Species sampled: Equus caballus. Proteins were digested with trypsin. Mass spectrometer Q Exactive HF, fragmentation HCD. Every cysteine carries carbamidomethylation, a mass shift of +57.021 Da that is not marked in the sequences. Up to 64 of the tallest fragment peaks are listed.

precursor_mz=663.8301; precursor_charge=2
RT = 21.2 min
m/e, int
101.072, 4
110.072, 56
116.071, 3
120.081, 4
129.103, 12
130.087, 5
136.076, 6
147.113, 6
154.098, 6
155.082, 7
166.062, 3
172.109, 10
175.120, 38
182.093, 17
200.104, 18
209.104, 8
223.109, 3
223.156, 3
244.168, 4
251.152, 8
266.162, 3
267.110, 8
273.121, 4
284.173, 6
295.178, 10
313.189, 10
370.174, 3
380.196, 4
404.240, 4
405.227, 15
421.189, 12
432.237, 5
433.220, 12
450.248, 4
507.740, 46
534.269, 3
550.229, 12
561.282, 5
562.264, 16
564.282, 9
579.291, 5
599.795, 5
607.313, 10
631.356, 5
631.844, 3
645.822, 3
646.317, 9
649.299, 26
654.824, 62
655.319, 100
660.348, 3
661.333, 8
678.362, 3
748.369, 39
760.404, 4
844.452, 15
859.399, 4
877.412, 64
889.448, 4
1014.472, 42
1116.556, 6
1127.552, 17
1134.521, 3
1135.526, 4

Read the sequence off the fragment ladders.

The precursor sits at m/z 663.8301 with charge 2+, so the neutral mass is 1325.646 Da.

The y ions, taken from the C-terminus, build up from water plus a proton (19.018):
y1 175.120: +156.102 = R
y3 421.189: +246.069 = tentatively D + M, order unknown
y4 550.229: +129.040 = E
y5 649.299: +99.070 = V
y6 748.369: +99.070 = V
y7 877.412: +129.043 = E
y8 1014.472: +137.060 = H
y9 1127.552: +113.080 = L/I
Remainder from the last y ion to MH+: 199.10 = tentatively A + Q, order unknown

Reading from the N-terminal end, the b series starts at a proton (1.007):
b2 200.104: +199.097 = tentatively A + Q, order unknown
b3 313.189: +113.085 = L/I
b4 450.248: +137.059 = H
b5 579.291: +129.043 = E
b6 678.362: +99.071 = V

These singly charged ions give only part of the sequence: <gap 199.097>LHEVVE<gap 246.069>R. L stands for leucine or isoleucine, which have the same mass.

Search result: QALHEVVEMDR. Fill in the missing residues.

Gap 199.097 -> QA (199.096)
Gap 246.069 -> MD (246.067)
The peptide's calculated mass is 1325.640 Da.

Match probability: 99%
Identified fragments: precursor-NH3++ at 655.319; y7 at 877.412; precursor-H2O++ at 654.824; H immonium at 110.072; y8++ at 507.740; y8 at 1014.472; y6 at 748.369; y1 at 175.120; y5 at 649.299; b2 at 200.104; y9 at 1127.552; b2-H2O at 182.093; b5-NH3 at 562.264; b4-NH3 at 433.220; y4 at 550.229; y3 at 421.189; b3 at 313.189; a2 at 172.109; b3-H2O at 295.178; y9++ at 564.282; HE internal at 267.110; b6-NH3 at 661.333; LH internal at 251.152; y10++ at 599.795; b4-H2O at 432.237; b5-H2O at 561.282; b5 at 579.291; y7-H2O at 859.399; b7-NH3 at 760.404; b8-NH3 at 889.448; y2-NH3 at 273.121; b4 at 450.248; LHE internal at 380.196; a1 at 101.072; LH-CO internal at 223.156; b6 at 678.362; b6-H2O at 660.348; b10-H2O at 1134.521